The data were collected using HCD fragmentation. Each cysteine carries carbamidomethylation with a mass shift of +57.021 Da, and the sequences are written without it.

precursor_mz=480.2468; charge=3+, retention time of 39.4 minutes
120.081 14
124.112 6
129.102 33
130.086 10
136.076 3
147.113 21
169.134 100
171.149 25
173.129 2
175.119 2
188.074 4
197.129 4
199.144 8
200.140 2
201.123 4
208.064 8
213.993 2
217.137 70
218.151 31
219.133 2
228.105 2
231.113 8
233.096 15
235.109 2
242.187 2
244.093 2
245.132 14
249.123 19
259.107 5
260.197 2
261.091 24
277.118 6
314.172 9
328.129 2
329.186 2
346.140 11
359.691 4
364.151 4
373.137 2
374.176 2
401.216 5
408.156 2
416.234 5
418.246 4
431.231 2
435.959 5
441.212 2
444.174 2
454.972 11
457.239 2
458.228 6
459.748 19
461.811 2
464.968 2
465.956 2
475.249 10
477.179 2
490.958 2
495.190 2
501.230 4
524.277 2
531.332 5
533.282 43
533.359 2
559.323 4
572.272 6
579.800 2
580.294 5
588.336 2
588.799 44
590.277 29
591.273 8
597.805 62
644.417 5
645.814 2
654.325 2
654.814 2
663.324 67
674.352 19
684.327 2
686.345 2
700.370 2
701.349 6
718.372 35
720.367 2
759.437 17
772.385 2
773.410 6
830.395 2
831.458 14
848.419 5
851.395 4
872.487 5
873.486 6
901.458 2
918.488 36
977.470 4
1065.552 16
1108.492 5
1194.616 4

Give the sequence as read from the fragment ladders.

The neutral mass is 1437.719 Da for the 3+ precursor at m/z 480.2468.

Beginning at water plus a proton (19.018), read the y ions from the C-terminus:
y1 147.113: +128.095 = K
y2 218.151: +71.038 = A
y4 475.249: +257.098 = a gap that could be A + W, or C(+57.02) + P, or E + Q
y5 590.277: +115.028 = D
y6 718.372: +128.095 = K
y7 831.458: +113.086 = L/I
y8 918.488: +87.030 = S
y9 1065.552: +147.064 = F
Between the last y ion and the whole peptide (MH+): 373.17 = a gap, left open

b series (read from the N-terminus; start 1.007, a proton):
b2 245.132: +244.125 = a gap that could be F + P, or L/I + M
b3 374.176: +129.044 = E

Result: [gap 244.125]EFSLKD[gap 257.098]AK, incomplete where a mass is shown. L is written for L/I.

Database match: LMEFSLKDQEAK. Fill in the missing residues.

Gap 244.125 -> LM (244.125)
Gap 257.098 -> QE (257.101)
Total: 1437.717 Da calculated, 1437.719 Da from the precursor.

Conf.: 99%
Fragment assignments: 147.113 (y1) | 218.151 (y2) | 475.249 (y4) | 590.277 (y5) | 718.372 (y6) | 359.691 (y6++) | 831.458 (y7) | 416.234 (y7++) | 918.488 (y8) | 459.748 (y8++) | 1065.552 (y9) | 533.282 (y9++) | 1194.616 (y10) | 597.805 (y10++) | 663.324 (y11++) | 245.132 (b2) | 374.176 (b3) | 129.102 (y1-H2O) | 130.086 (y1-NH3) | 200.140 (y2-H2O) | 201.123 (y2-NH3) | 329.186 (y3-H2O) | 457.239 (y4-H2O) | 458.228 (y4-NH3) | 572.272 (y5-H2O) | 700.370 (y6-H2O) | 701.349 (y6-NH3) | 901.458 (y8-NH3) | 524.277 (y9-H2O++) | 588.799 (y10-H2O++) | 654.325 (y11-H2O++) | 654.814 (y11-NH3++) | 217.137 (a2) | 233.096 (ME-CO internal) | 235.109 (FS internal) | 242.187 (LK internal) | 244.093 (DQ internal) | 249.123 (EF-CO internal) | 259.107 (EF-H2O internal) | 261.091 (ME internal) | 277.118 (EF internal) | 346.140 (EFS-H2O internal) | 364.151 (EFS internal) | 373.137 (DQE internal) | 408.156 (MEF internal) | 444.174 (DQEA internal) | 495.190 (MEFS internal) | 501.230 (KDQE internal) | 120.081 (imm(F))